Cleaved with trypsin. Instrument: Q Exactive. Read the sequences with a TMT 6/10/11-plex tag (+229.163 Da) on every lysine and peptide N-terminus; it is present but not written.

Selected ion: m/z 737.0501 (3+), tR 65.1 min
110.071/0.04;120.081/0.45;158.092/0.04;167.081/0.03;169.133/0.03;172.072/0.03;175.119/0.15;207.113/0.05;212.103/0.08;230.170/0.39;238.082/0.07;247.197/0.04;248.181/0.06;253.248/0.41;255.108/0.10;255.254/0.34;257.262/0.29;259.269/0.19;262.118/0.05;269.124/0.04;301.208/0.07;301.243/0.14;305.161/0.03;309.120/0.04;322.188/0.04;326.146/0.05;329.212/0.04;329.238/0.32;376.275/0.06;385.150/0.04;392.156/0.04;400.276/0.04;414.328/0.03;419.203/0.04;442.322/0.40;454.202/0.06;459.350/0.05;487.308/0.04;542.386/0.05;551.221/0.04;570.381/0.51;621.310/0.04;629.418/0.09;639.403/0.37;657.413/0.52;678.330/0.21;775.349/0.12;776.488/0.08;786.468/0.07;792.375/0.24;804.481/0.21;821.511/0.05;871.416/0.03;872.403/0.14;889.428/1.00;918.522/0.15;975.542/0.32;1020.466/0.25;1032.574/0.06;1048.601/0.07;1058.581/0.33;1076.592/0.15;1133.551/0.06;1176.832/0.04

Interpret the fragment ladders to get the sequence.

Neutral mass 2208.128 Da (precursor m/z 737.0501, 3+).

We read the y series from the C-terminus, starting from water plus a proton (19.018):
y1 175.119: +156.101 = R
y2 322.188: +147.069 = F
y(n) 621.310: +299.122 = a gap of unknown composition
y(n) 678.330: +57.020 = G
y(n) 792.375: +114.045 = N
y(n) 889.428: +97.053 = P
y(n) 1020.466: +131.038 = M
y(n) 1133.551: +113.085 = L/I
Remainder from the last y ion to MH+: 1075.58 = a gap of unknown composition

Stepping through the b ions from the N-terminus, beginning from a proton (1.007):
b1 329.238: +328.231 = V with the terminal +229.16
b2 442.322: +113.084 = L/I
b3 570.381: +128.059 = Q
b4 657.413: +87.032 = S
b5 804.481: +147.068 = F
b6 918.522: +114.041 = N
b7 975.542: +57.020 = G
b8 1076.592: +101.050 = T

The steps fix VLQSFNGTLMPNG[299.122]FR, where a mass stands for residues that they leave open. Leu and Ile weigh the same, so both are written L.

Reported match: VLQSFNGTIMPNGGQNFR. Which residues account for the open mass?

GQN accounts for the 299.122 gap (calc. 299.123).
Whole peptide: calculated 2208.131 Da, measured 2208.128.

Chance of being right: 0.99
Fragment annotation: F immonium at 120.081, y1-NH3 at 158.092, internal-NG at 172.072, y1 at 175.119, internal-PN at 212.103, cleaved tag at 230.170, internal-FN at 262.118, internal-PNG at 269.124, a1 at 301.243, y2-NH3 at 305.161, y2 at 322.188, internal-PNGG at 326.146, b1 at 329.238, a2 at 414.328, y3-NH3 at 419.203, b2 at 442.322, internal-PNGGQ at 454.202, a3 at 542.386, b3 at 570.381, y5 at 621.310, a4 at 629.418, b4-H2O at 639.403, b4 at 657.413, y6 at 678.330, y7-NH3 at 775.349, a5 at 776.488, b5-H2O at 786.468, y7 at 792.375, b5 at 804.481, y8-NH3 at 872.403, y8 at 889.428, b6 at 918.522, b7 at 975.542, y9 at 1020.466, a8 at 1048.601, b8-H2O at 1058.581, b8 at 1076.592, y10 at 1133.551